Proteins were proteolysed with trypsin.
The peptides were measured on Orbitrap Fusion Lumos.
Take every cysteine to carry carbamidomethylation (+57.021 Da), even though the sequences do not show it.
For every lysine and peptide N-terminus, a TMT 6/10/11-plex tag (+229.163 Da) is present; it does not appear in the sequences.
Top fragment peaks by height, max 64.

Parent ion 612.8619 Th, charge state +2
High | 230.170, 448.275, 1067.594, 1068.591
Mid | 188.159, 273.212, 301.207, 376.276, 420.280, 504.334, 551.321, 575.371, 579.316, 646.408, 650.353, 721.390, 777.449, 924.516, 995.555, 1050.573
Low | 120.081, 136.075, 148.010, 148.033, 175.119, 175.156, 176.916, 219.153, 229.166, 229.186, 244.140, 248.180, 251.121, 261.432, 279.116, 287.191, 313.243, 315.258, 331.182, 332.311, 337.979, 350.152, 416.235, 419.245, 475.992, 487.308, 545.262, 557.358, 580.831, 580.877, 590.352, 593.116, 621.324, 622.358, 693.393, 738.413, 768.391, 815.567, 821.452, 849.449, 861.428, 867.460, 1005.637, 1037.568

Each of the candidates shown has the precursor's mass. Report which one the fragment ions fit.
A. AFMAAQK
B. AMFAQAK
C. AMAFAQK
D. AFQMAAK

Candidate A, AFMAAQK.

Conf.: confident
Peak identities: 120.08 -> imm F, 230.17 -> intact tag, 251.12 -> FM-28 internal, 273.21 -> a1, 279.12 -> FM internal, 301.21 -> b1, 350.15 -> FMA internal, 376.28 -> y1, 420.28 -> a2, 448.28 -> b2, 487.31 -> y2-17, 504.33 -> y2, 551.32 -> a3, 557.36 -> y3-18, 575.37 -> y3, 579.32 -> b3, 622.36 -> a4, 646.41 -> y4, 650.35 -> b4, 693.39 -> a5, 721.39 -> b5, 777.45 -> y5, 821.45 -> a6, 849.45 -> b6, 924.52 -> y6